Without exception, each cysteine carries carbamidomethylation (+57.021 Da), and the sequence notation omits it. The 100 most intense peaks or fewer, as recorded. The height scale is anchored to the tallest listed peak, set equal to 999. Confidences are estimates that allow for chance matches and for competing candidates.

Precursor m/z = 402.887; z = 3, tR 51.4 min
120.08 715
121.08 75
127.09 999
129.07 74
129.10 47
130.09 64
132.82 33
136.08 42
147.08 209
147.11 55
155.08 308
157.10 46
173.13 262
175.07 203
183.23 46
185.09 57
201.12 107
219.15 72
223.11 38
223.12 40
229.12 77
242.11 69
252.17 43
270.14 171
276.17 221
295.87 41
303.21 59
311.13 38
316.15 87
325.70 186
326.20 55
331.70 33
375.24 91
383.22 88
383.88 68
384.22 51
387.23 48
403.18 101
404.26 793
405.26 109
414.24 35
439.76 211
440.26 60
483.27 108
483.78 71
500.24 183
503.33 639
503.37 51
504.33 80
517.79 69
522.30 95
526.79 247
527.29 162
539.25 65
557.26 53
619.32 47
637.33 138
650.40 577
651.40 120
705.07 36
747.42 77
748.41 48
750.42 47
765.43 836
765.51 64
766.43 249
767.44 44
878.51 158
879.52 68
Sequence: GPSSLDFVTRK 99%
PTMs: none
Calculated mass: 1205.6404 Da
Bond coverage: 9 of 10
Source protein: Disks large homolog 5 (LOC113497825, A0A7E5VZ57)
Species: Trichoplusia ni
Stretches of unproven order: V8-T9
Peak annotations: 127.09 -> a2, 765.43 -> y6, 120.08 -> imm F, 503.33 -> y4, 650.40 -> y5, 155.08 -> b2, 173.13 -> int SL-CO, 766.43 -> y6 isotope, 526.79 -> y9 2+, 439.76 -> y7 2+, 147.08 -> int SS-CO, 175.07 -> int SS, 325.70 -> y5 2+, 500.24 -> int PSSLD, 527.29 -> y9 2+ isotope, 878.51 -> y7, 651.40 -> y5 isotope, 483.27 -> y8 2+, 201.12 -> int SL, 403.18 -> int SSLD, 383.22 -> y6 2+, 316.15 -> int SLD, 504.33 -> y4 isotope, 747.42 -> y6-H2O, 229.12 -> int LD, 121.08 -> imm F isotope, 483.78 -> y8 2+ isotope, 517.79 -> y9-H2O 2+, 242.11 -> b3, 383.88 -> y10 3+, 879.52 -> y7 isotope, 539.25 -> b6-H2O, 130.09 -> y1-NH3, 440.26 -> y7 2+ isotope, 303.21 -> y2, 185.09 -> int PS, 326.20 -> y5 2+ isotope, 147.11 -> y1, 557.26 -> b6, 384.22 -> y10 3+ isotope, 387.23 -> y3-NH3, 129.10 -> y1-H2O, 157.10 -> int PS-CO, 767.44 -> y6 2nd isotope, 252.17 -> y4 2+, 311.13 -> b4-H2O

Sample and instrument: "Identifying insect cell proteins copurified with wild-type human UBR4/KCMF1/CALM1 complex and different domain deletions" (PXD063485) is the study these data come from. The sample is from Trichoplusia ni. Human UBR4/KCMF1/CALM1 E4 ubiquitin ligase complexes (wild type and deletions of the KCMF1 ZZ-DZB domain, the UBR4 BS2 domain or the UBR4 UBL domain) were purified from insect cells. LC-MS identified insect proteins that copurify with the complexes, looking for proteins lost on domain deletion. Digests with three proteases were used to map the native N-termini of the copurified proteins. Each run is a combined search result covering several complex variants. Sample details: strain: High Five cells; material: purified recombinant human UBR4/KCMF1/CALM1 complex with copurified insect proteins; extract: HisTrap affinity and size-exclusion purification. Digest: trypsin. MS/MS on Orbitrap Exploris 480, fragmentation by HCD.